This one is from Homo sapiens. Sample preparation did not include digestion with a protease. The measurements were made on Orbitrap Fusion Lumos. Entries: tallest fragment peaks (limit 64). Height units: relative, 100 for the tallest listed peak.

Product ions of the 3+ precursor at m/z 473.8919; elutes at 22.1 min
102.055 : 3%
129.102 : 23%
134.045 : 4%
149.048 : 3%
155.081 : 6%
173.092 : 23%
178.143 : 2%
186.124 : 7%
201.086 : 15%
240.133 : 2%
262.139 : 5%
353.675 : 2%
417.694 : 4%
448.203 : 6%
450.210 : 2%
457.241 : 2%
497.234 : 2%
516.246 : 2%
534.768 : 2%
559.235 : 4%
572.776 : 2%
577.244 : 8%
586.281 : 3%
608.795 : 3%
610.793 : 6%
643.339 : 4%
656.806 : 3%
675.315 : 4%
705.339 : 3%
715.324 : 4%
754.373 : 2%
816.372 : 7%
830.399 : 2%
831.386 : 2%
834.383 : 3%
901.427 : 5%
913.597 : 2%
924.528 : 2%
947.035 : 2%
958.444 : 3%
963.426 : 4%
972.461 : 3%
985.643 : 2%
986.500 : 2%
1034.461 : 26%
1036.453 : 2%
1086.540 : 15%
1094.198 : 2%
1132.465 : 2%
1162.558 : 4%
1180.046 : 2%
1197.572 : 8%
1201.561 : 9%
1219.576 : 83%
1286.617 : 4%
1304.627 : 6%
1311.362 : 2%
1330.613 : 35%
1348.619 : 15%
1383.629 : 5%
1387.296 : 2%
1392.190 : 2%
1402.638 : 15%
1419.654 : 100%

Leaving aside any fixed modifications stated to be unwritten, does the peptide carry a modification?
None to report.

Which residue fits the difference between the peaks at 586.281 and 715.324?
With a residue mass of 129.043, glutamate (E) matches the gap of 129.043.

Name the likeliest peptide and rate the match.
AEGKAEEKEGEKD, high

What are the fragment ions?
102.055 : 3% E immonium
129.102 : 23% ?
134.045 : 4% y1
149.048 : 3% ?
155.081 : 6% ?
173.092 : 23% a2
178.143 : 2% ?
186.124 : 7% internal GK
201.086 : 15% b2
240.133 : 2% ?
262.139 : 5% y2
353.675 : 2% ?
417.694 : 4% y7²⁺
448.203 : 6% y4
450.210 : 2% y12³⁺
457.241 : 2% b5
497.234 : 2% ?
516.246 : 2% ?
534.768 : 2% ?
559.235 : 4% y5-H2O
572.776 : 2% y10-H2O²⁺
577.244 : 8% y5
586.281 : 3% b6
608.795 : 3% ?
610.793 : 6% ?
643.339 : 4% ?
656.806 : 3% ?
675.315 : 4% ?
705.339 : 3% y6
715.324 : 4% b7
754.373 : 2% ?
816.372 : 7% y7-H2O
830.399 : 2% ?
831.386 : 2% ?
834.383 : 3% y7
901.427 : 5% ?
913.597 : 2% ?
924.528 : 2% ?
947.035 : 2% ?
958.444 : 3% ?
963.426 : 4% y8
972.461 : 3% b9
985.643 : 2% ?
986.500 : 2% ?
1034.461 : 26% y9
1036.453 : 2% ?
1086.540 : 15% ?
1094.198 : 2% ?
1132.465 : 2% ?
1162.558 : 4% y10
1180.046 : 2% ?
1197.572 : 8% ?
1201.561 : 9% y11-H2O
1219.576 : 83% y11
1286.617 : 4% b12
1304.627 : 6% ?
1311.362 : 2% ?
1330.613 : 35% y12-H2O
1348.619 : 15% y12
1383.629 : 5% ?
1387.296 : 2% ?
1392.190 : 2% ?
1402.638 : 15% ?
1419.654 : 100% precursor